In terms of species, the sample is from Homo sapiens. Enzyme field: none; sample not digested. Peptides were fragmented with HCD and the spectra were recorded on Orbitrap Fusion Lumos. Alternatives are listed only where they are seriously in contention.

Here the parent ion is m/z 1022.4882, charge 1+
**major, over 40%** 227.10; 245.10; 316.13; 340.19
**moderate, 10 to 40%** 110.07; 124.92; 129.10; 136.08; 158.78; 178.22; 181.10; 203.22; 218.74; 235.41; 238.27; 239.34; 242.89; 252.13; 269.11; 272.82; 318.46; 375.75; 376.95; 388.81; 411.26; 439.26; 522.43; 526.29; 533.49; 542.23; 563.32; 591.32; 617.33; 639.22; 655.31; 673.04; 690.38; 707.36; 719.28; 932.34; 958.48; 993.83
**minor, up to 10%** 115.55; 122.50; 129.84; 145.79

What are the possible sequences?
M(ox)PAPEIVSY [confident]

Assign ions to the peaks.
269.11 -> y2 +SY, 707.36 -> y6, 245.10 -> b2 +M(ox)P, 316.13 -> b3 +A, 542.23 -> b5 +PE, 655.31 -> b6 +I, 181.10 -> b2-CH4SO, 252.13 -> b3-CH4SO, 591.32 -> b6-CH4SO, 690.38 -> b7-CH4SO, 958.48 -> p-CH4SO, 340.19 -> int(PEI), 439.26 -> int(PEIV), 526.29 -> int(PEIVS), 136.08 -> Imm-Y

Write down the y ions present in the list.
y2 and y6.

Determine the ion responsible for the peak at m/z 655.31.
m/z 655.31 is due to b6, that is, the first 6 residues (MPAPEI), charge 1+.